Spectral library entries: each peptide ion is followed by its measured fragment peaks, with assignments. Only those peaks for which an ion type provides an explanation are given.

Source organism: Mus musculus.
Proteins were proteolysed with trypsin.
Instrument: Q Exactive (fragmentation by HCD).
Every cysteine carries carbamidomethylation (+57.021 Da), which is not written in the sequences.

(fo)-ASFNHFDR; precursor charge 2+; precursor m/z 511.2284
mass=87.056;height=3 = Imm-N
mass=88.040;height=2 = Imm-D
mass=110.071;height=21 = Imm-H
mass=112.087;height=8 = Imm-R-NH3
mass=120.081;height=100 = Imm-F
mass=158.091;height=3 = y1-NH3
mass=159.076;height=3 = a2
mass=169.060;height=2 = b2-H2O
mass=175.119;height=39 = y1
mass=187.071;height=7 = b2
mass=252.109;height=4 = NH internal
mass=262.116;height=5 = FN internal
mass=287.639;height=19 = y4^2
mass=290.144;height=16 = y2
mass=306.143;height=7 = a3
mass=316.128;height=13 = b3-H2O
mass=334.138;height=9 = b3
mass=336.147;height=9 = y5-NH3^2
mass=344.660;height=13 = y5^2
mass=409.680;height=10 = y6-NH3^2
mass=418.196;height=13 = y6^2
mass=430.170;height=3 = b4-H2O
mass=437.214;height=41 = y3
mass=453.192;height=2 = y7-NH3^2
mass=461.710;height=8 = y7^2
mass=502.220;height=27 = parent-H2O^2
mass=502.716;height=56 = parent-NH3^2
mass=557.246;height=3 = y4-NH3
mass=574.271;height=47 = y4
mass=585.242;height=11 = b5
mass=671.286;height=10 = y5-NH3
mass=688.314;height=48 = y5
mass=732.302;height=2 = b6
mass=818.348;height=3 = y6-NH3
mass=830.301;height=2 = b7-NH3
mass=835.384;height=14 = y6
mass=847.331;height=11 = b7
Probability: 0.85